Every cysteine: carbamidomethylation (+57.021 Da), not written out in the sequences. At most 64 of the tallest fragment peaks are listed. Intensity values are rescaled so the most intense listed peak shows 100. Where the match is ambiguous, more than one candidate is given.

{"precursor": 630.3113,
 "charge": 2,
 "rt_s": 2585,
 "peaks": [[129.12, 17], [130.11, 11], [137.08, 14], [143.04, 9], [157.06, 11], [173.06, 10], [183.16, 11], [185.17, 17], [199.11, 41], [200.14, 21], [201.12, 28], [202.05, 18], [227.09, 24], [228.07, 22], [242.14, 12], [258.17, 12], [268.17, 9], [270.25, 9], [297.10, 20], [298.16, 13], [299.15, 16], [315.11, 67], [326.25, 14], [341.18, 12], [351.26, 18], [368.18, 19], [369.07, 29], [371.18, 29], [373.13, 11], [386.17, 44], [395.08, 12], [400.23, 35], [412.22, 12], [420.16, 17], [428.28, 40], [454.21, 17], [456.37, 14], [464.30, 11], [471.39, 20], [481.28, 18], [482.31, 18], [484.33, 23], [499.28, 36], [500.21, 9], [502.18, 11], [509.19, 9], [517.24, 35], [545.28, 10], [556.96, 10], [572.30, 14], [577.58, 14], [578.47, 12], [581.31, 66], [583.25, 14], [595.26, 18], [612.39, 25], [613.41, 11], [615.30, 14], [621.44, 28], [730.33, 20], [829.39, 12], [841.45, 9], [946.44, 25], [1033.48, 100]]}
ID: LLSSEDIEGMR[Label:13C(6)15N(4)] (confidence 0.99)
Chemical formula: C45[13C]6H88N10[15N]4O20S; Share of listed intensity explained: 27%; Cleavages seen: 7 of 10; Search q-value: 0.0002; Neutral mass: 1258.608 Da; Order not fixed by the main ion series: S4-E5, G9-M10
Assignments:
185.17: y1
199.11: a2
227.09: b2
299.15: y2-17 or y5-18^2
373.13: y3
484.33: y4-18
502.18: y4
517.24: y9^2
615.30: y5
621.44: prec-18^2
730.33: y6
946.44: y8
1033.48: y9

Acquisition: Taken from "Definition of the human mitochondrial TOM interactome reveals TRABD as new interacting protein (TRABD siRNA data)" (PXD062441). In terms of species, the sample is from Homo sapiens. The sample: strain: HEK293 Flp-In T-REx; material: whole cell lysate; medium: SILAC DMEM high glucose with 10% dialyzed FBS; time: 72 h after siRNA transfection; silac mix: TRABD siRNA versus non-targeting siRNA. Digestion was done with trypsin. Instrument used: Orbitrap Ascend. Fragmentation used: HCD. The fragment scans are low resolution (about ±0.5 m/z).